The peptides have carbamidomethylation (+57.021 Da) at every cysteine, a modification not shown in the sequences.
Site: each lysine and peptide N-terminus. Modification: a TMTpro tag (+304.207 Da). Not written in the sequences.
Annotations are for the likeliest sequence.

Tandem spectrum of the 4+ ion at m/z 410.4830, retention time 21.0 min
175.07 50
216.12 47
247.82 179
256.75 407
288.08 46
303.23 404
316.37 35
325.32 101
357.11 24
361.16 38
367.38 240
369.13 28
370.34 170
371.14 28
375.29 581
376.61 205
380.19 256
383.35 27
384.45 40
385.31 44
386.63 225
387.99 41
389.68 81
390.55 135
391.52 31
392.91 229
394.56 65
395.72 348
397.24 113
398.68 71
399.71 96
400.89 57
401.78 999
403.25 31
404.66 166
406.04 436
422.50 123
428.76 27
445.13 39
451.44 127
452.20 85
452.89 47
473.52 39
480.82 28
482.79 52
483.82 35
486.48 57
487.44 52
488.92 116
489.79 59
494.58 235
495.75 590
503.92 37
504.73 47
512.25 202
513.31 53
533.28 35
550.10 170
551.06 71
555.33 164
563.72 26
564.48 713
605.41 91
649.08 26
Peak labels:
* 175.07 = y1
* 375.29 = y3
* 512.25 = y4
* 256.75 = y4++
* 325.32 = y5++
* 395.72 = b5++
* 495.75 = b7++
* 564.48 = b8++
* 422.50 = b9+++
* 451.44 = b10+++
* 555.33 = b8-H2O++
* 406.04 = parent-H2O++++
* 513.31 = y4 isotope
Candidate: RGGSQLSHHSLR
Posterior probability: 0.99
Modified residues: only the fixed ones
Calculated monoisotopic mass: 1637.9035 Da
Mass error: -0.4 ppm
Matched intensity: 41%
Bonds covered: 6 of 11
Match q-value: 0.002
Precursor neutral mass: 1637.903 Da

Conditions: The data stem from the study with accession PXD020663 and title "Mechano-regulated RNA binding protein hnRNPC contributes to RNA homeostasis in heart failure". The biological material was derived from Homo sapiens. Proteolysis was carried out with trypsin. Fragmentation: CID; instrument: Orbitrap Fusion Lumos. The fragment scans are low resolution (about ±0.5 m/z).